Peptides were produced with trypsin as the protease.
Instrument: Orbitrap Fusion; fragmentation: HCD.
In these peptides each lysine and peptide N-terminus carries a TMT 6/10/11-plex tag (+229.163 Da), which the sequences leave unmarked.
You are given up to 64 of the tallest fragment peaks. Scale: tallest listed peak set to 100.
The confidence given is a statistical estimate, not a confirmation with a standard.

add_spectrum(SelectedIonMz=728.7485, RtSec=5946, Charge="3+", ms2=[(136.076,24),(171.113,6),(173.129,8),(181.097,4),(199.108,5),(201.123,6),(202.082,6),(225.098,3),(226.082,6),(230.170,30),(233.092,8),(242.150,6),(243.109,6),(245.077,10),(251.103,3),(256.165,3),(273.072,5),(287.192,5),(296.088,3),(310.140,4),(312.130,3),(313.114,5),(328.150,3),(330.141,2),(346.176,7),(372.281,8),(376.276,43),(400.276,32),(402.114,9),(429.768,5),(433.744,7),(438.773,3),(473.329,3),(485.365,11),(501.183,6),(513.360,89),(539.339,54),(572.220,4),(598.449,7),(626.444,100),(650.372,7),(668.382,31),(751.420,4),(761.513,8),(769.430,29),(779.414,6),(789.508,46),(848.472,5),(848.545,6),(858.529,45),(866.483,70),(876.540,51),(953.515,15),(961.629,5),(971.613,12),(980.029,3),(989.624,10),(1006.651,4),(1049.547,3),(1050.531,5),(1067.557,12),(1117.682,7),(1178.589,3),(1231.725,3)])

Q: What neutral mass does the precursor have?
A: (m/z − 1.00728) × 3 = 2183.224 Da.

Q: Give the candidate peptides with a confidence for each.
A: GLIIYSLQNSPTEYK - confident

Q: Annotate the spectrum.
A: 136.08 is imm(Y), 171.11 is int PT-CO, 173.13 is int SL-CO, 181.10 is int PT-H2O, 199.11 is int PT, 201.12 is int SL, 202.08 is int NS, 230.17 is whole tag, 233.09 is int YS-H2O, 242.15 is int LQ, 243.11 is int QN, 251.10 is int YS, 287.19 is b1, 310.14 is int PTE-H2O, 312.13 is int QNS-H2O, 328.15 is int PTE, 330.14 is int QNS, 372.28 is a2, 376.28 is y1, 400.28 is b2, 433.74 is y5²⁺, 485.37 is a3, 513.36 is b3, 539.34 is y2, 598.45 is a4, 626.44 is b4, 650.37 is y3-H2O, 668.38 is y3, 751.42 is y4-H2O, 761.51 is a5, 769.43 is y4, 789.51 is b5, 848.47 is y5-H2O, 848.55 is a6, 858.53 is b6-H2O, 866.48 is y5, 876.54 is b6, 953.52 is y6, 961.63 is a7, 971.61 is b7-H2O, 989.62 is b7, 1049.55 is y7-H2O, 1050.53 is y7-NH3, 1067.56 is y7, 1117.68 is b8, 1178.59 is y8-NH3, 1231.73 is b9

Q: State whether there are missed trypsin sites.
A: Missed sites: 0.

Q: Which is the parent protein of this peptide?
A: Protein Rae1 (Rae1, Q9W2E7), residues 173 to 187.

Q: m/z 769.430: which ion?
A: Peak at m/z 769.430, assigned y4: the last 4 residues (TEYK), charge 1+.